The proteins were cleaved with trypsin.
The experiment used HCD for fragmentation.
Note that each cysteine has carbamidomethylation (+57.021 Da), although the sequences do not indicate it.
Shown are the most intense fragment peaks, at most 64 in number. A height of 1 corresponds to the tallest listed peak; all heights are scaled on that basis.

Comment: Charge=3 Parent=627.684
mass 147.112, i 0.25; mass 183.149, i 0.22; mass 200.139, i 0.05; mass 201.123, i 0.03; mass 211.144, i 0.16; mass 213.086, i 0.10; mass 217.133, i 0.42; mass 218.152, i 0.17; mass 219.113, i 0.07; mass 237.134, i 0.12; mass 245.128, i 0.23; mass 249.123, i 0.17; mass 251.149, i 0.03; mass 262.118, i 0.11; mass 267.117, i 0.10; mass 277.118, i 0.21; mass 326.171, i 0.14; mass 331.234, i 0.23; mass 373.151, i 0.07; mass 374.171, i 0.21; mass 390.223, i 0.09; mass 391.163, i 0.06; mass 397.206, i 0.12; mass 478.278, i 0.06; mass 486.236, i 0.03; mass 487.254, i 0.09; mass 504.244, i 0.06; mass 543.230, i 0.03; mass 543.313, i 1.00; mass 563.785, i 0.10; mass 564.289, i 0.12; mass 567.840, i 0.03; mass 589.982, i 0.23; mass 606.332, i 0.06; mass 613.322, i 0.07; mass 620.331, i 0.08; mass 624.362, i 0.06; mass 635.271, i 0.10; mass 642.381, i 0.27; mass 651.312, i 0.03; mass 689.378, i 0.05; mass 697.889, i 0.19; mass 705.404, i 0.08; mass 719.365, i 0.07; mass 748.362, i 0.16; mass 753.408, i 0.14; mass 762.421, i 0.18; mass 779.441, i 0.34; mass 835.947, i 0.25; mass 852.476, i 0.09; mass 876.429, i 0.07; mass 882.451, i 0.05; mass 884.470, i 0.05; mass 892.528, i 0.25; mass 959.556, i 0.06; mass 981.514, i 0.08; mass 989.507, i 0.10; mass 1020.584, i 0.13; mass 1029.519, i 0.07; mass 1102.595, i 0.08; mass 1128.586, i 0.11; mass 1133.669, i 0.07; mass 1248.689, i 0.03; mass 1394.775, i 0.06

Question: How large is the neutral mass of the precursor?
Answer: The neutral mass is 1880.030 Da, from (m/z − 1.00728) × 3.

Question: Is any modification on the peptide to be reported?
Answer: None to report.

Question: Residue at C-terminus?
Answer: K, that is, lysine.

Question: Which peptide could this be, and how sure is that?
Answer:
1. LPFEFNLQIHVPDLAK - firm

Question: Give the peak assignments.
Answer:
  147.112 y1
  183.149 a2
  200.139 y2-H2O
  201.123 y2-NH3
  211.144 b2
  213.086 internal PD
  217.133 internal PF-CO
  218.152 y2
  237.134 internal HV
  245.128 internal PF
  249.123 internal FE-CO
  251.149 internal IH
  262.118 internal FN
  277.118 internal FE
  326.171 internal PDL
  331.234 y3
  373.151 internal EFN-H2O
  374.171 internal PFE
  390.223 y7²⁺
  391.163 internal EFN
  397.206 internal PDLA
  478.278 internal QIHV
  487.254 b4
  504.244 internal EFNL
  543.313 y5
  589.982 y15³⁺
  620.331 b10²⁺
  624.362 y11²⁺
  642.381 y6
  689.378 y12-NH3²⁺
  697.889 y12²⁺
  748.362 b6
  753.408 y13-H2O²⁺
  762.421 y13²⁺
  779.441 y7
  835.947 y14²⁺
  884.470 y15²⁺
  892.528 y8
  989.507 b8
  1020.584 y9
  1102.595 b9
  1133.669 y10
  1394.775 y12